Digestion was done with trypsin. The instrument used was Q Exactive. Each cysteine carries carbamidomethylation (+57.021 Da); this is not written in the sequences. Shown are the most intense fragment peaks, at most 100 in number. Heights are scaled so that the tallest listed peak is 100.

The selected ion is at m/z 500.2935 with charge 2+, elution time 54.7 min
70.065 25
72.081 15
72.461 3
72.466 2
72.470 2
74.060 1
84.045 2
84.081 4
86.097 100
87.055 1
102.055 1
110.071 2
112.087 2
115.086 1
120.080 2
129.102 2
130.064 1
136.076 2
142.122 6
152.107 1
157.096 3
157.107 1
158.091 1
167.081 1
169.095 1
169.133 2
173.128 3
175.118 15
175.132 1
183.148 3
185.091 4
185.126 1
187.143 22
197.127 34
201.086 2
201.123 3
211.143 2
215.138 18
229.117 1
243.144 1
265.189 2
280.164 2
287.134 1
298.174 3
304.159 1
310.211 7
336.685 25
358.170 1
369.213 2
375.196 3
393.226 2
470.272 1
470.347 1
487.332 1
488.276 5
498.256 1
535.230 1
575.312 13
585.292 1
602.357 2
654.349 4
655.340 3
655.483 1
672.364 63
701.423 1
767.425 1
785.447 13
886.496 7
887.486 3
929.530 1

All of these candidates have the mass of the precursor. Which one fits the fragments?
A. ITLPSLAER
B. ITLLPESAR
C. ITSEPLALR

ITLPSLAER, option A.

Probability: 99%
What each peak is: 175.118: y1, 304.159: y2, 375.196: y3, 488.276: y4, 575.312: y5, 672.364: y6, 336.685: y6²⁺, 785.447: y7, 393.226: y7²⁺, 886.496: y8, 215.138: b2, 157.107: y1-H2O, 158.091: y1-NH3, 287.134: y2-NH3, 358.170: y3-NH3, 470.272: y4-H2O, 654.349: y6-H2O, 655.340: y6-NH3, 197.127: b2-H2O, 310.211: b3-H2O, 187.143: a2, 157.096: int. PS-CO, 167.081: int. PS-H2O, 173.128: int. SL-CO, 183.148: int. LP-CO, 185.091: int. PS, 185.126: int. LA, 201.086: int. AE, 201.123: int. SL, 211.143: int. LP, 280.164: int. LPS-H2O, 298.174: int. LPS, 369.213: int. PSLA, 498.256: int. PSLAE, 70.065: imm. P, 74.060: imm. T, 84.045: imm. E-H2O, 86.097: imm. L/I, 102.055: imm. E, 112.087: imm. R-NH3